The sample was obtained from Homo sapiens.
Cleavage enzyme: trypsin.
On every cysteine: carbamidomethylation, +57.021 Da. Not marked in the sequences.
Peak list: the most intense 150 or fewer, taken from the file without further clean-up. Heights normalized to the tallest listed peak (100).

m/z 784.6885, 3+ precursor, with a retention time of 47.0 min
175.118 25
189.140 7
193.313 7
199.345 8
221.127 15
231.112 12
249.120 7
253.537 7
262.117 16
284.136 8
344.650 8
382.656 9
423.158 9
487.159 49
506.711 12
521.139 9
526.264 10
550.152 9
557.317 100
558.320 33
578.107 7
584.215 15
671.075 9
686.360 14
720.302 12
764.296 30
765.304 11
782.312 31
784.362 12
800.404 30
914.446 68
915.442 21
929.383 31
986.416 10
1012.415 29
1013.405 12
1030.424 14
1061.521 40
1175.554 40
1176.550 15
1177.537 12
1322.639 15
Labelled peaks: 175.118 y1 +R | 557.317 y4 +PWV | 686.360 y5 +E | 800.404 y6 +N | 914.446 y7 +N | 1061.521 y8 +F | 1175.554 y9 +N | 487.159 b4 | 584.215 b5 +P | 782.312 b7 +PT | 929.383 b8 +F | 1030.424 b9 +T | 423.158 b4-CH4SO | 764.296 b7-H2O | 382.656 b7-H2O^2+ | 1012.415 b9-H2O | 506.711 b9-H2O^2+ | 221.127 int TF-CO | 231.112 int TF-H2O | 249.120 int TF | 262.117 int FN | 284.136 int PW | 558.320 y4 13C | 765.304 b7-H2O 13C | 915.442 y7 13C | 1176.550 y9 13C
Ranked matches:
* HSM(ox)DPPTFTFNFNNEPWVR | confident, 99%
Elemental formula: C107H146N28O31S
Protein: DNA dC->dU-editing enzyme APOBEC-3G (APOBEC3G, Q9HC16)
Taxon: Homo sapiens